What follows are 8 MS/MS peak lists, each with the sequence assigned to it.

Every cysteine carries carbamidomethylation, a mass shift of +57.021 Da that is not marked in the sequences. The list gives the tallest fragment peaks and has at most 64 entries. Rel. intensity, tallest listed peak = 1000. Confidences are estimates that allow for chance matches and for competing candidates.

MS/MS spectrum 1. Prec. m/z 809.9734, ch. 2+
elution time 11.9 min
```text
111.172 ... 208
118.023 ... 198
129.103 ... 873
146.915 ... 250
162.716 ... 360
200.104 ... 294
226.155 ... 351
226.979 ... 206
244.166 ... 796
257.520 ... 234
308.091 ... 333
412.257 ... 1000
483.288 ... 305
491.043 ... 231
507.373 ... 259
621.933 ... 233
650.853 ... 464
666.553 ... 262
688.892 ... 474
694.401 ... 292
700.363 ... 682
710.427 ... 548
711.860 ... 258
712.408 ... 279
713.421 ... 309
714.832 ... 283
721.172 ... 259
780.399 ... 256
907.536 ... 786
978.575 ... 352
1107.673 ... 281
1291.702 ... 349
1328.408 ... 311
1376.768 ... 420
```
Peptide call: AQKGQKAPAQKAPAPK (strong)
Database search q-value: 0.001
Peak annotations:
```text
111.172 ... 208 "none"
118.023 ... 198 "none"
129.103 ... 873 "y1-H2O+"
146.915 ... 250 "none"
162.716 ... 360 "none"
200.104 ... 294 "b2+"
226.155 ... 351 "y2-H2O+"
226.979 ... 206 "none"
244.166 ... 796 "y2+"
257.520 ... 234 "none"
308.091 ... 333 "none"
412.257 ... 1000 "y4+"
483.288 ... 305 "y5+"
491.043 ... 231 "none"
507.373 ... 259 "none"
621.933 ... 233 "none"
650.853 ... 464 "none"
666.553 ... 262 "none"
688.892 ... 474 "none"
694.401 ... 292 "b7-H2O+"
700.363 ... 682 "none"
710.427 ... 548 "y14++"
711.860 ... 258 "none"
712.408 ... 279 "b7+"
713.421 ... 309 "none"
714.832 ... 283 "none"
721.172 ... 259 "none"
780.399 ... 256 "none"
907.536 ... 786 "y9+"
978.575 ... 352 "y10+"
1107.673 ... 281 "none"
1291.702 ... 349 "none"
1328.408 ... 311 "none"
1376.768 ... 420 "none"
```

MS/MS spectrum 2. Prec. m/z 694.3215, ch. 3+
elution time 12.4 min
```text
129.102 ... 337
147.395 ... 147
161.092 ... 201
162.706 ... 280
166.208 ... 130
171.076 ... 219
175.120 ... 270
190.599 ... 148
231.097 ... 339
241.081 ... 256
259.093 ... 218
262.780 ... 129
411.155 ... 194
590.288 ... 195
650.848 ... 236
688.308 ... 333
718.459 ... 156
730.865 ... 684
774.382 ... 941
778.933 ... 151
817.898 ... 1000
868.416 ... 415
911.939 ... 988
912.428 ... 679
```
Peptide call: EESTSSGNVSNRKDETNAR (strong)
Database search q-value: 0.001
Peak annotations:
```text
129.102 ... 337 "none"
147.395 ... 147 "none"
161.092 ... 201 "none"
162.706 ... 280 "none"
166.208 ... 130 "none"
171.076 ... 219 "none"
175.120 ... 270 "y1+"
190.599 ... 148 "none"
231.097 ... 339 "a2+"
241.081 ... 256 "b2-H2O+"
259.093 ... 218 "b2+"
262.780 ... 129 "none"
411.155 ... 194 "none"
590.288 ... 195 "y5+"
650.848 ... 236 "none"
688.308 ... 333 "none"
718.459 ... 156 "none"
730.865 ... 684 "y13++"
774.382 ... 941 "y14++"
778.933 ... 151 "none"
817.898 ... 1000 "y15++"
868.416 ... 415 "y16++"
911.939 ... 988 "y17++"
912.428 ... 679 "none"
```

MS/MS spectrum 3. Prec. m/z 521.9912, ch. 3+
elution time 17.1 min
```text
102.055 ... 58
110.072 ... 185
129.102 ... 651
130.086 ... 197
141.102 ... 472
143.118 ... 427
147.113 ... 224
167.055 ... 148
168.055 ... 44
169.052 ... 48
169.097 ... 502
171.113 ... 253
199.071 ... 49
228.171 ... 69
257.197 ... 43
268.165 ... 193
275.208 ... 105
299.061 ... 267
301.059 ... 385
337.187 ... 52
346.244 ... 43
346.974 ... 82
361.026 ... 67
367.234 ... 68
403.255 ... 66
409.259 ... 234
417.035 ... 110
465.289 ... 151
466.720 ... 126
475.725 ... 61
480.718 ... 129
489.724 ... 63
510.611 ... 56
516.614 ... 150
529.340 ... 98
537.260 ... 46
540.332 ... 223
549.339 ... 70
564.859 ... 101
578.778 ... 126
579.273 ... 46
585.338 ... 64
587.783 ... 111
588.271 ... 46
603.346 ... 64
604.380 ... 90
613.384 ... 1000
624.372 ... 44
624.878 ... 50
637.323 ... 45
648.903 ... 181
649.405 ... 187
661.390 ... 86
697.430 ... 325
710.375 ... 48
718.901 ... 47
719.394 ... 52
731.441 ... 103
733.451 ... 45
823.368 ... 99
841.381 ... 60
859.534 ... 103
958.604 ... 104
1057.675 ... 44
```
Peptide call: VAPAPAVVKKQEAKK (very strong)
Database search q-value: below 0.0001
Peak annotations:
```text
102.055 ... 58 "immonium E"
110.072 ... 185 "none"
129.102 ... 651 "y1-H2O+"
130.086 ... 197 "y1-NH3+"
141.102 ... 472 "none"
143.118 ... 427 "a2+"
147.113 ... 224 "y1+"
167.055 ... 148 "none"
168.055 ... 44 "none"
169.052 ... 48 "none"
169.097 ... 502 "none"
171.113 ... 253 "b2+"
199.071 ... 49 "none"
228.171 ... 69 "none"
257.197 ... 43 "y2-H2O+"
268.165 ... 193 "b3+"
275.208 ... 105 "y2+"
299.061 ... 267 "none"
301.059 ... 385 "none"
337.187 ... 52 "internal APAP"
346.244 ... 43 "y3+"
346.974 ... 82 "none"
361.026 ... 67 "none"
367.234 ... 68 "internal PAVV"
403.255 ... 66 "none"
409.259 ... 234 "none"
417.035 ... 110 "none"
465.289 ... 151 "y13+++"
466.720 ... 126 "none"
475.725 ... 61 "none"
480.718 ... 129 "none"
489.724 ... 63 "none"
510.611 ... 56 "none"
516.614 ... 150 "none"
529.340 ... 98 "y9++"
537.260 ... 46 "none"
540.332 ... 223 "none"
549.339 ... 70 "none"
564.859 ... 101 "y10++"
578.778 ... 126 "none"
579.273 ... 46 "none"
585.338 ... 64 "y5-H2O+"
587.783 ... 111 "none"
588.271 ... 46 "none"
603.346 ... 64 "y5+"
604.380 ... 90 "y11-H2O++"
613.384 ... 1000 "y11++"
624.372 ... 44 "none"
624.878 ... 50 "none"
637.323 ... 45 "none"
648.903 ... 181 "y12++"
649.405 ... 187 "y12++ isotope"
661.390 ... 86 "none"
697.430 ... 325 "y13++"
710.375 ... 48 "none"
718.901 ... 47 "none"
719.394 ... 52 "none"
731.441 ... 103 "y6+"
733.451 ... 45 "none"
823.368 ... 99 "none"
841.381 ... 60 "none"
859.534 ... 103 "y7+"
958.604 ... 104 "y8+"
1057.675 ... 44 "y9+"
```

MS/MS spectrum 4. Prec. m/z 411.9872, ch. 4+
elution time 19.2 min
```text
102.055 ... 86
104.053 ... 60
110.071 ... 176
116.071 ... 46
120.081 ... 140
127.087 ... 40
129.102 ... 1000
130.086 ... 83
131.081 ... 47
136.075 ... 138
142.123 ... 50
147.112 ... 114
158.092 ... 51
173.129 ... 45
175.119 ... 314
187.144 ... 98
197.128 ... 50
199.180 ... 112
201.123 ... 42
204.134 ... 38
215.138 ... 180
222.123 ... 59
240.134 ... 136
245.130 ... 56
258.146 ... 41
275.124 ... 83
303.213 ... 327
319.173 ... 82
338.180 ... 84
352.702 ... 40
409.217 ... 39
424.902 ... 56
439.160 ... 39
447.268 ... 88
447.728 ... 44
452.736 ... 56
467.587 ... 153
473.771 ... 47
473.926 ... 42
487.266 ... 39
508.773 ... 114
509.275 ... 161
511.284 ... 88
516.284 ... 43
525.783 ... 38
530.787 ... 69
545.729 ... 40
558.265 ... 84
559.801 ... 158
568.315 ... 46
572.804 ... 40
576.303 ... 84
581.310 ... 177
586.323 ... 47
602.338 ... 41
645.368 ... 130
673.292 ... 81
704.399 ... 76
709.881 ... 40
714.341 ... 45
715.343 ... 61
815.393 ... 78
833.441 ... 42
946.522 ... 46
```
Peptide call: LLEKTNLEKEKGSR (very strong)
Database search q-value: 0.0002
Peak annotations:
```text
102.055 ... 86 "immonium E"
104.053 ... 60 "none"
110.071 ... 176 "none"
116.071 ... 46 "none"
120.081 ... 140 "none"
127.087 ... 40 "none"
129.102 ... 1000 "none"
130.086 ... 83 "none"
131.081 ... 47 "none"
136.075 ... 138 "none"
142.123 ... 50 "none"
147.112 ... 114 "none"
158.092 ... 51 "y1-NH3+"
173.129 ... 45 "none"
175.119 ... 314 "y1+"
187.144 ... 98 "none"
197.128 ... 50 "none"
199.180 ... 112 "a2+"
201.123 ... 42 "none"
204.134 ... 38 "none"
215.138 ... 180 "none"
222.123 ... 59 "none"
240.134 ... 136 "none"
245.130 ... 56 "none"
258.146 ... 41 "none"
275.124 ... 83 "none"
303.213 ... 327 "none"
319.173 ... 82 "y3+"
338.180 ... 84 "none"
352.702 ... 40 "y6++"
409.217 ... 39 "none"
424.902 ... 56 "none"
439.160 ... 39 "none"
447.268 ... 88 "y4+"
447.728 ... 44 "none"
452.736 ... 56 "none"
467.587 ... 153 "none"
473.771 ... 47 "y8++"
473.926 ... 42 "none"
487.266 ... 39 "none"
508.773 ... 114 "none"
509.275 ... 161 "none"
511.284 ... 88 "y13+++"
516.284 ... 43 "none"
525.783 ... 38 "none"
530.787 ... 69 "y9++"
545.729 ... 40 "none"
558.265 ... 84 "none"
559.801 ... 158 "none"
568.315 ... 46 "none"
572.804 ... 40 "y10-NH3++"
576.303 ... 84 "y5+"
581.310 ... 177 "y10++"
586.323 ... 47 "none"
602.338 ... 41 "none"
645.368 ... 130 "y11++"
673.292 ... 81 "none"
704.399 ... 76 "y6+"
709.881 ... 40 "y12++"
714.341 ... 45 "none"
715.343 ... 61 "none"
815.393 ... 78 "none"
833.441 ... 42 "y7+"
946.522 ... 46 "y8+"
```

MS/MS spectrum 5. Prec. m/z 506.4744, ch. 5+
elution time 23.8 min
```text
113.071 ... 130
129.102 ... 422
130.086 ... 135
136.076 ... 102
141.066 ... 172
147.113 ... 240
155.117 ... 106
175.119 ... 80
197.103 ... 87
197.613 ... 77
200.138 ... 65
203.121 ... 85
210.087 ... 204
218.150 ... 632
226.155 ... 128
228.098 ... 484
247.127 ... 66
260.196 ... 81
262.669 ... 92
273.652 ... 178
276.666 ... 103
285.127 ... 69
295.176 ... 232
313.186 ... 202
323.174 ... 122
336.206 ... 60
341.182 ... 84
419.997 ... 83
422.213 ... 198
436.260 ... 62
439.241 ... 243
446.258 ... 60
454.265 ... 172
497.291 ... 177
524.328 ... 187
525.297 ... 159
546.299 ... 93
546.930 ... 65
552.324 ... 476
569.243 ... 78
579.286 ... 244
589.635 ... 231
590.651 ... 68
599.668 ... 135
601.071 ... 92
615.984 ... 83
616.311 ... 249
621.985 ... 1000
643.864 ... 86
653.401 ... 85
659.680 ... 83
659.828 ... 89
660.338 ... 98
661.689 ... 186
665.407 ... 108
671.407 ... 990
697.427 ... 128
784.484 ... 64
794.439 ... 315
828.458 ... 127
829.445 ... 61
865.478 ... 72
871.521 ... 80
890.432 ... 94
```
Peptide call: GRPQLLPPARPAARGEEADGGREK (strong)
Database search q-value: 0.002
Peak annotations:
```text
113.071 ... 130 "none"
129.102 ... 422 "y1-H2O+"
130.086 ... 135 "y1-NH3+"
136.076 ... 102 "none"
141.066 ... 172 "none"
147.113 ... 240 "y1+"
155.117 ... 106 "none"
175.119 ... 80 "none"
197.103 ... 87 "b2-NH3+"
197.613 ... 77 "none"
200.138 ... 65 "none"
203.121 ... 85 "none"
210.087 ... 204 "none"
218.150 ... 632 "none"
226.155 ... 128 "none"
228.098 ... 484 "none"
247.127 ... 66 "none"
260.196 ... 81 "none"
262.669 ... 92 "none"
273.652 ... 178 "y5++"
276.666 ... 103 "b5++"
285.127 ... 69 "none"
295.176 ... 232 "none"
313.186 ... 202 "none"
323.174 ... 122 "none"
336.206 ... 60 "none"
341.182 ... 84 "none"
419.997 ... 83 "none"
422.213 ... 198 "b4-NH3+"
436.260 ... 62 "none"
439.241 ... 243 "b4+"
446.258 ... 60 "none"
454.265 ... 172 "none"
497.291 ... 177 "none"
524.328 ... 187 "a5+"
525.297 ... 159 "none"
546.299 ... 93 "y5+"
546.930 ... 65 "none"
552.324 ... 476 "b5+"
569.243 ... 78 "none"
579.286 ... 244 "none"
589.635 ... 231 "y17+++"
590.651 ... 68 "none"
599.668 ... 135 "b17+++"
601.071 ... 92 "none"
615.984 ... 83 "none"
616.311 ... 249 "none"
621.985 ... 1000 "y18+++"
643.864 ... 86 "none"
653.401 ... 85 "none"
659.680 ... 83 "y19+++"
659.828 ... 89 "none"
660.338 ... 98 "none"
661.689 ... 186 "b19+++"
665.407 ... 108 "b6+"
671.407 ... 990 "none"
697.427 ... 128 "none"
784.484 ... 64 "none"
794.439 ... 315 "none"
828.458 ... 127 "none"
829.445 ... 61 "none"
865.478 ... 72 "none"
871.521 ... 80 "none"
890.432 ... 94 "none"
```

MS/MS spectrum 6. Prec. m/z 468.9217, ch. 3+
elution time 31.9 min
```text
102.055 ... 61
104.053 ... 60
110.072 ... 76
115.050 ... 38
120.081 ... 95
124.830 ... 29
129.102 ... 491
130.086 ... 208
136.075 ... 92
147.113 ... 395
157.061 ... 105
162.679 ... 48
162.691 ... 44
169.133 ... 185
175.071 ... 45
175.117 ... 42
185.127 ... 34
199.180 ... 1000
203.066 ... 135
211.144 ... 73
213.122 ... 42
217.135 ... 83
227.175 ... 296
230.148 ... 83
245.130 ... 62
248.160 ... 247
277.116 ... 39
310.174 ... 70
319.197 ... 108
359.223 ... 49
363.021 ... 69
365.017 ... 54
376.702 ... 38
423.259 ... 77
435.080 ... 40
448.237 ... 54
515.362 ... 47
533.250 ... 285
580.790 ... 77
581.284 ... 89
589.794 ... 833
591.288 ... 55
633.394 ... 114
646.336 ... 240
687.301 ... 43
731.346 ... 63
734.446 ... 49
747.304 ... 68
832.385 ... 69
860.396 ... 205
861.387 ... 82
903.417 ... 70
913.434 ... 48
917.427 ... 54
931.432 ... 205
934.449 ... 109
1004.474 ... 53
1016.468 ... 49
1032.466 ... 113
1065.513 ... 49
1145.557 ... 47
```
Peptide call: LLLMSRNEEATK (very strong)
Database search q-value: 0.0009
Peak annotations:
```text
102.055 ... 61 "immonium E"
104.053 ... 60 "immonium M"
110.072 ... 76 "none"
115.050 ... 38 "none"
120.081 ... 95 "none"
124.830 ... 29 "none"
129.102 ... 491 "y1-H2O+"
130.086 ... 208 "y1-NH3+"
136.075 ... 92 "none"
147.113 ... 395 "y1+"
157.061 ... 105 "none"
162.679 ... 48 "none"
162.691 ... 44 "none"
169.133 ... 185 "none"
175.071 ... 45 "none"
175.117 ... 42 "none"
185.127 ... 34 "none"
199.180 ... 1000 "a2+"
203.066 ... 135 "none"
211.144 ... 73 "none"
213.122 ... 42 "none"
217.135 ... 83 "internal LM-CO"
227.175 ... 296 "b2+"
230.148 ... 83 "y2-H2O+"
245.130 ... 62 "internal LM"
248.160 ... 247 "y2+"
277.116 ... 39 "none"
310.174 ... 70 "none"
319.197 ... 108 "y3+"
359.223 ... 49 "none"
363.021 ... 69 "none"
365.017 ... 54 "none"
376.702 ... 38 "none"
423.259 ... 77 "none"
435.080 ... 40 "none"
448.237 ... 54 "y4+"
515.362 ... 47 "none"
533.250 ... 285 "y9++"
580.790 ... 77 "y10-H2O++"
581.284 ... 89 "y10-NH3++"
589.794 ... 833 "y10++"
591.288 ... 55 "none"
633.394 ... 114 "none"
646.336 ... 240 "y11++"
687.301 ... 43 "none"
731.346 ... 63 "none"
734.446 ... 49 "none"
747.304 ... 68 "none"
832.385 ... 69 "none"
860.396 ... 205 "none"
861.387 ... 82 "none"
903.417 ... 70 "none"
913.434 ... 48 "none"
917.427 ... 54 "y8-NH3+"
931.432 ... 205 "none"
934.449 ... 109 "y8+"
1004.474 ... 53 "none"
1016.468 ... 49 "none"
1032.466 ... 113 "none"
1065.513 ... 49 "none"
1145.557 ... 47 "none"
```

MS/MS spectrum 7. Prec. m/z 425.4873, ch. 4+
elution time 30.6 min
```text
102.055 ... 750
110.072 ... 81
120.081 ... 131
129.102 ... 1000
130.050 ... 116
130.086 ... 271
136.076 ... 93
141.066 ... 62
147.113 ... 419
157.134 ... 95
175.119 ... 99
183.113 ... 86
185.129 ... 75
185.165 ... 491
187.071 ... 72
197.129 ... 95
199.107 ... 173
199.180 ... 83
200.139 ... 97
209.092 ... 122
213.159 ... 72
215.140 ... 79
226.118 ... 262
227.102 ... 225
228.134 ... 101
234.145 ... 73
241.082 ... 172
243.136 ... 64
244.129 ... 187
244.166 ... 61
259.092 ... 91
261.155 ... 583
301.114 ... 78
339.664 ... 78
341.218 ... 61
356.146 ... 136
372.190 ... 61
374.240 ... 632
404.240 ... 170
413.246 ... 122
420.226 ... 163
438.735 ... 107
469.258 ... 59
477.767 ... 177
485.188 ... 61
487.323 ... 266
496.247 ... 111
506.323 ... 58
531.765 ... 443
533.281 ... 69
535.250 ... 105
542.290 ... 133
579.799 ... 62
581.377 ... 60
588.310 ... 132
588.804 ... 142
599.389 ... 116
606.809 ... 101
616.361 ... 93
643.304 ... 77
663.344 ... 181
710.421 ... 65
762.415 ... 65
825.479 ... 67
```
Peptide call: KGAKLTPEEEEILNK (very strong)
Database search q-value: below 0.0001
Peak annotations:
```text
102.055 ... 750 "immonium E"
110.072 ... 81 "none"
120.081 ... 131 "b3-H2O++"
129.102 ... 1000 "y1-H2O+"
130.050 ... 116 "none"
130.086 ... 271 "y1-NH3+"
136.076 ... 93 "none"
141.066 ... 62 "none"
147.113 ... 419 "y1+"
157.134 ... 95 "none"
175.119 ... 99 "none"
183.113 ... 86 "none"
185.129 ... 75 "none"
185.165 ... 491 "none"
187.071 ... 72 "none"
197.129 ... 95 "none"
199.107 ... 173 "none"
199.180 ... 83 "none"
200.139 ... 97 "none"
209.092 ... 122 "none"
213.159 ... 72 "none"
215.140 ... 79 "none"
226.118 ... 262 "none"
227.102 ... 225 "none"
228.134 ... 101 "none"
234.145 ... 73 "none"
241.082 ... 172 "none"
243.136 ... 64 "none"
244.129 ... 187 "y2-NH3+"
244.166 ... 61 "y4++"
259.092 ... 91 "none"
261.155 ... 583 "y2+"
301.114 ... 78 "none"
339.664 ... 78 "none"
341.218 ... 61 "internal ILN"
356.146 ... 136 "internal PEE"
372.190 ... 61 "none"
374.240 ... 632 "y3+"
404.240 ... 170 "b8-H2O++"
413.246 ... 122 "b8++"
420.226 ... 163 "none"
438.735 ... 107 "none"
469.258 ... 59 "b9-NH3++"
477.767 ... 177 "b9++"
485.188 ... 61 "internal PEEE"
487.323 ... 266 "y4+"
496.247 ... 111 "none"
506.323 ... 58 "none"
531.765 ... 443 "none"
533.281 ... 69 "b10-H2O++"
535.250 ... 105 "none"
542.290 ... 133 "b10++"
579.799 ... 62 "none"
581.377 ... 60 "b6-H2O+"
588.310 ... 132 "none"
588.804 ... 142 "none"
599.389 ... 116 "b6+"
606.809 ... 101 "b11++"
616.361 ... 93 "y5+"
643.304 ... 77 "none"
663.344 ... 181 "b12++"
710.421 ... 65 "none"
762.415 ... 65 "none"
825.479 ... 67 "b8+"
```

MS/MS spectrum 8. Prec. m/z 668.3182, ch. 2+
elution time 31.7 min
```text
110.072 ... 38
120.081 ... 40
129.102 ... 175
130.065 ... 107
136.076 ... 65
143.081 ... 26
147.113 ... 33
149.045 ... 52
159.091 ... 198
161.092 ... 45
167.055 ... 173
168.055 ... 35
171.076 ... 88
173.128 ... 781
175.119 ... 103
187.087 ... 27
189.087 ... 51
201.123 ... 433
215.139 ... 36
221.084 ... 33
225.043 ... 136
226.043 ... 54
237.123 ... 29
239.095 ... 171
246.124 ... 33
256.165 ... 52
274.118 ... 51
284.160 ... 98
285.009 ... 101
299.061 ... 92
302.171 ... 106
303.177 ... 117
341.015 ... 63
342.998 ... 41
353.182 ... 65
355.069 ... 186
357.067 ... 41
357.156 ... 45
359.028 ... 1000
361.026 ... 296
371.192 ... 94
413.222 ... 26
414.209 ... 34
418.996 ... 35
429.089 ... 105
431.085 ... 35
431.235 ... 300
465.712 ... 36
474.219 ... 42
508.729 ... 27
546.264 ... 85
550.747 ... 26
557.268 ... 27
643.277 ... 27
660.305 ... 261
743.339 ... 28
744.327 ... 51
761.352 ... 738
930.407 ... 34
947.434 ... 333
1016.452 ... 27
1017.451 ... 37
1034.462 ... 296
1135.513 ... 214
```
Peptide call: SLTSWTNDQGAR (very strong)
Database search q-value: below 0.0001
Peak annotations:
```text
110.072 ... 38 "none"
120.081 ... 40 "none"
129.102 ... 175 "none"
130.065 ... 107 "none"
136.076 ... 65 "none"
143.081 ... 26 "none"
147.113 ... 33 "none"
149.045 ... 52 "none"
159.091 ... 198 "immonium W"
161.092 ... 45 "internal TS-CO"
167.055 ... 173 "none"
168.055 ... 35 "none"
171.076 ... 88 "internal TS-H2O"
173.128 ... 781 "a2+"
175.119 ... 103 "y1+"
187.087 ... 27 "none"
189.087 ... 51 "internal TS"
201.123 ... 433 "b2+"
215.139 ... 36 "internal LT"
221.084 ... 33 "none"
225.043 ... 136 "none"
226.043 ... 54 "none"
237.123 ... 29 "none"
239.095 ... 171 "none"
246.124 ... 33 "internal SW-CO"
256.165 ... 52 "none"
274.118 ... 51 "internal SW"
284.160 ... 98 "b3-H2O+"
285.009 ... 101 "none"
299.061 ... 92 "none"
302.171 ... 106 "b3+"
303.177 ... 117 "y3+"
341.015 ... 63 "none"
342.998 ... 41 "none"
353.182 ... 65 "none"
355.069 ... 186 "none"
357.067 ... 41 "none"
357.156 ... 45 "none"
359.028 ... 1000 "none"
361.026 ... 296 "none"
371.192 ... 94 "b4-H2O+"
413.222 ... 26 "y4-H2O+"
414.209 ... 34 "y4-NH3+"
418.996 ... 35 "none"
429.089 ... 105 "none"
431.085 ... 35 "none"
431.235 ... 300 "y4+"
465.712 ... 36 "none"
474.219 ... 42 "y8++"
508.729 ... 27 "y9-H2O++"
546.264 ... 85 "y5+"
550.747 ... 26 "none"
557.268 ... 27 "b5-H2O+"
643.277 ... 27 "y6-NH3+"
660.305 ... 261 "y6+"
743.339 ... 28 "y7-H2O+"
744.327 ... 51 "y7-NH3+"
761.352 ... 738 "y7+"
930.407 ... 34 "y8-NH3+"
947.434 ... 333 "y8+"
1016.452 ... 27 "y9-H2O+"
1017.451 ... 37 "none"
1034.462 ... 296 "y9+"
1135.513 ... 214 "y10+"
```

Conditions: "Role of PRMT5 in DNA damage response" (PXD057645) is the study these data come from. organism=Homo sapiens. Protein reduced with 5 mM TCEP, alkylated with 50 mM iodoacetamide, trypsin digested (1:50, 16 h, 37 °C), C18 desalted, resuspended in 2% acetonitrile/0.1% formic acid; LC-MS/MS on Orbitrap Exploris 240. Protein cleavage by trypsin. Instrument: Orbitrap Exploris 240; fragmentation: HCD.